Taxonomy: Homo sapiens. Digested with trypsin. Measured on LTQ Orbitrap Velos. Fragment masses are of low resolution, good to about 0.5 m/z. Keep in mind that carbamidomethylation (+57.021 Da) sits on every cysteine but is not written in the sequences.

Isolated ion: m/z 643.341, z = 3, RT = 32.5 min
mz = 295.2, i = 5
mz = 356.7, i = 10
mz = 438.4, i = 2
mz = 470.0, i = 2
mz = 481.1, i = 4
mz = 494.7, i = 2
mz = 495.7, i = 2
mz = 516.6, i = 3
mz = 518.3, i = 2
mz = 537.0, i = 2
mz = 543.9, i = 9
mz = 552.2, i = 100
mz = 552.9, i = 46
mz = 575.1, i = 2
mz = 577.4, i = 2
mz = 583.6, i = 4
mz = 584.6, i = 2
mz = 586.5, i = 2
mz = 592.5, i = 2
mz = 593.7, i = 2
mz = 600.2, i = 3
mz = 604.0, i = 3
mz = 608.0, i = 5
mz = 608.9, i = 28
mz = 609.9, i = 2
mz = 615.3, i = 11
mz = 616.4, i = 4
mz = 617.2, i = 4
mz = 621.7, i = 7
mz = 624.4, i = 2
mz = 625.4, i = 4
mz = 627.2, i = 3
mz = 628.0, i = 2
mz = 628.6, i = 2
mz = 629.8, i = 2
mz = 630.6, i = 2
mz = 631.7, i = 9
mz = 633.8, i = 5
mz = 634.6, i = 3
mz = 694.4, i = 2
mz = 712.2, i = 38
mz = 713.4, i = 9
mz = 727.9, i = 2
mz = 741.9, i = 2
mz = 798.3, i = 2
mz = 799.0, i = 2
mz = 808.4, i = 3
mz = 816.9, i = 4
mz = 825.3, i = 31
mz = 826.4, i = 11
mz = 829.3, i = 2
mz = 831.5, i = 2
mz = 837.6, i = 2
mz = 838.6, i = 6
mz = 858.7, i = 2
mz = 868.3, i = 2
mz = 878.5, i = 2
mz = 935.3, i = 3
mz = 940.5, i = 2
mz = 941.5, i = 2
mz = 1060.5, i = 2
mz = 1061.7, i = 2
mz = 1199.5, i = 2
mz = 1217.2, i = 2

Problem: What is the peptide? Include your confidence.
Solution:
1) RRFETANLDIPPANASR (confidence 99%)

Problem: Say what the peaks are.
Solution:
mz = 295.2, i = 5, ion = none
mz = 356.7, i = 10, ion = y7^2
mz = 438.4, i = 2, ion = none
mz = 470.0, i = 2, ion = none
mz = 481.1, i = 4, ion = none
mz = 494.7, i = 2, ion = none
mz = 495.7, i = 2, ion = none
mz = 516.6, i = 3, ion = none
mz = 518.3, i = 2, ion = none
mz = 537.0, i = 2, ion = none
mz = 543.9, i = 9, ion = none
mz = 552.2, i = 100, ion = b9^2
mz = 552.9, i = 46, ion = none
mz = 575.1, i = 2, ion = none
mz = 577.4, i = 2, ion = none
mz = 583.6, i = 4, ion = none
mz = 584.6, i = 2, ion = none
mz = 586.5, i = 2, ion = none
mz = 592.5, i = 2, ion = none
mz = 593.7, i = 2, ion = none
mz = 600.2, i = 3, ion = none
mz = 604.0, i = 3, ion = none
mz = 608.0, i = 5, ion = none
mz = 608.9, i = 28, ion = b10^2
mz = 609.9, i = 2, ion = none
mz = 615.3, i = 11, ion = y6
mz = 616.4, i = 4, ion = y6 M+1
mz = 617.2, i = 4, ion = none
mz = 621.7, i = 7, ion = none
mz = 624.4, i = 2, ion = none
mz = 625.4, i = 4, ion = none
mz = 627.2, i = 3, ion = none
mz = 628.0, i = 2, ion = none
mz = 628.6, i = 2, ion = none
mz = 629.8, i = 2, ion = none
mz = 630.6, i = 2, ion = none
mz = 631.7, i = 9, ion = none
mz = 633.8, i = 5, ion = none
mz = 634.6, i = 3, ion = none
mz = 694.4, i = 2, ion = none
mz = 712.2, i = 38, ion = y7
mz = 713.4, i = 9, ion = y7 M+1
mz = 727.9, i = 2, ion = none
mz = 741.9, i = 2, ion = none
mz = 798.3, i = 2, ion = none
mz = 799.0, i = 2, ion = none
mz = 808.4, i = 3, ion = none
mz = 816.9, i = 4, ion = none
mz = 825.3, i = 31, ion = y8
mz = 826.4, i = 11, ion = y8 M+1
mz = 829.3, i = 2, ion = none
mz = 831.5, i = 2, ion = none
mz = 837.6, i = 2, ion = none
mz = 838.6, i = 6, ion = none
mz = 858.7, i = 2, ion = none
mz = 868.3, i = 2, ion = none
mz = 878.5, i = 2, ion = none
mz = 935.3, i = 3, ion = none
mz = 940.5, i = 2, ion = none
mz = 941.5, i = 2, ion = none
mz = 1060.5, i = 2, ion = none
mz = 1061.7, i = 2, ion = none
mz = 1199.5, i = 2, ion = none
mz = 1217.2, i = 2, ion = none

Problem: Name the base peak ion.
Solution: The peak at m/z 552.2 belongs to b9^2, i.e. the first 9 residues (RRFETANLD), charge 2+.

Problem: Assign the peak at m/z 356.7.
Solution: The ion y7^2 accounts for m/z 356.7: the last 7 residues (PPANASR), charge 2+.